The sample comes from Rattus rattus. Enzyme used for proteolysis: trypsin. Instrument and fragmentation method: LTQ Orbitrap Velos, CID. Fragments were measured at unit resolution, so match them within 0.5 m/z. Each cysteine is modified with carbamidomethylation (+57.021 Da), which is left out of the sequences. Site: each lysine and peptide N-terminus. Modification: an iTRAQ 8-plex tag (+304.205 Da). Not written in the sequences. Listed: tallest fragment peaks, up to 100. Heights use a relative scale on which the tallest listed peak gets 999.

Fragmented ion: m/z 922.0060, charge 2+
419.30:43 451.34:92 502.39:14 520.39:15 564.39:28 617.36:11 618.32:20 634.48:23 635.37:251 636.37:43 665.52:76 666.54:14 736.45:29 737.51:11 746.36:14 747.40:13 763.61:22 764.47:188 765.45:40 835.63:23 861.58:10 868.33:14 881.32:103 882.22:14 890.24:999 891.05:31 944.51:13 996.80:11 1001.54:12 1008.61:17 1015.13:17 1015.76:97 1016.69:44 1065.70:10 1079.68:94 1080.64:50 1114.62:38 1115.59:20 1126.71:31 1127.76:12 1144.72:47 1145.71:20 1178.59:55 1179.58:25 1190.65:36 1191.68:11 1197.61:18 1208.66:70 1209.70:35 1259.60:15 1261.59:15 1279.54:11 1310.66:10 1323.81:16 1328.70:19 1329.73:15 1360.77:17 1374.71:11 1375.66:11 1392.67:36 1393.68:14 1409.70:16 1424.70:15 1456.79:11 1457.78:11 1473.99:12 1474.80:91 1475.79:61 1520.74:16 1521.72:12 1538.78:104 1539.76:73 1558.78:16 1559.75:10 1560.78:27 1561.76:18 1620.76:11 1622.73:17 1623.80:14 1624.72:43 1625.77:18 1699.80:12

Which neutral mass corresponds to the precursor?
The expression (m/z − 1.00728) × 2 evaluates to 1841.997 Da.

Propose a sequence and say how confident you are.
NTDEPM[Oxidation]GITLK (high, 99%)

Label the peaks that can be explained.
635.37 b3; 764.47 b4; 1079.68 y7; 451.34 y1; 665.52 y3; 1208.66 y8; 1178.59 b8; 1080.64 y7 M+1; 419.30 b1; 636.37 b3 M+1; 765.45 b4 M+1; 1392.67 b10; 1190.65 y8-H2O; 1209.70 y8 M+1; 736.45 a4; 564.39 y2; 1179.58 b8 M+1; 835.63 y5; 666.54 y3 M+1; 1393.68 b10 M+1

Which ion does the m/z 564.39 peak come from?
The identity of the m/z 564.39 peak is y2: the last 2 residues (LK), charge 1+.